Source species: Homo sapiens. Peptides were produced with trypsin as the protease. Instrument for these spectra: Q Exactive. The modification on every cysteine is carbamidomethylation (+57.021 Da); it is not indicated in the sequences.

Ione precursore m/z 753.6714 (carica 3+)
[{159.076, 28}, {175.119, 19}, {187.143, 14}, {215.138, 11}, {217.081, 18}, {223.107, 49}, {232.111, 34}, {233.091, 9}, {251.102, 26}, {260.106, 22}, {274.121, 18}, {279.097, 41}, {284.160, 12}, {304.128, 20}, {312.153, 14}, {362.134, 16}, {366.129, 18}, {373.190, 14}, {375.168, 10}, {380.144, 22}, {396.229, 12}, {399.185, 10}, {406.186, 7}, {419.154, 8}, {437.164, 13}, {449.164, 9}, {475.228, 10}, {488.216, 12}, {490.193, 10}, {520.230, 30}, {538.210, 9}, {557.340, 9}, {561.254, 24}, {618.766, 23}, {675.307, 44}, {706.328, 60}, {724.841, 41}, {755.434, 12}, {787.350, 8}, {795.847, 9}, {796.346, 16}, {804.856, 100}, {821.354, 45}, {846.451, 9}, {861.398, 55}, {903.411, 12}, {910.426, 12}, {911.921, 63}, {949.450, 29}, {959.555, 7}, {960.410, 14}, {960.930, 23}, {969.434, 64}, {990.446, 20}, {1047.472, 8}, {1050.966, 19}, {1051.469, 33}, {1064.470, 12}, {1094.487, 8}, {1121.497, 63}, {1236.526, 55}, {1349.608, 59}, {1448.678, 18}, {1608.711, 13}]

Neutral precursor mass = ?
It is 2257.992 Da, since (m/z − 1.00728) × 3 gives that value.

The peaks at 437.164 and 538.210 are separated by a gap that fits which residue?
Observed 101.046, residue mass 101.048, matched to threonine (T).

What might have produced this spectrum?
ASYDTLCVLDGDKDSVNCAR 99%

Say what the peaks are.
- b2+, 159.08
- y1+, 175.12
- internal TL-CO, 187.14
- internal TL, 215.14
- internal DT, 217.08
- internal SY-CO, 223.11
- internal CV-CO, 232.11
- internal SY-H2O, 233.09
- internal SY, 251.10
- internal CV, 260.11
- internal LC, 274.12
- internal YD, 279.10
- b3-H2O+, 304.13
- internal YDT-H2O, 362.13
- internal SYD, 366.13
- internal LCV, 373.19
- internal TLC, 375.17
- internal YDT, 380.14
- y3+, 406.19
- b4-H2O+, 419.15
- b4+, 437.16
- y8++, 475.23
- internal CVLD, 488.22
- internal DTLC, 490.19
- y4+, 520.23
- b5+, 538.21
- y10++, 561.25
- y11++, 618.77
- y12++, 675.31
- y6+, 706.33
- y13++, 724.84
- y14-H2O++, 795.85
- y14-NH3++, 796.35
- y14++, 804.86
- y7+, 821.35
- y15++, 861.40
- y16-NH3++, 903.41
- y16++, 911.92
- y8+, 949.45
- y17-NH3++, 960.93
- y17++, 969.43
- y18++, 1050.97
- y18++ 13C, 1051.47
- y9+, 1064.47
- y19++, 1094.49
- y10+, 1121.50
- y11+, 1236.53
- y12+, 1349.61
- y13+, 1448.68
- y14+, 1608.71

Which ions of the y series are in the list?
y1, y3, y4, y6, y7, y8, y9, y10, y11, y12, y13, y14, y15, y16, y17, y18 and y19.

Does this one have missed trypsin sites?
The count is 1, after K13.

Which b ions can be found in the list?
b2, b4 and b5.

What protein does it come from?
Ubiquitin carboxyl-terminal hydrolase 9X (USP9X, Q93008), residues 825 to 844.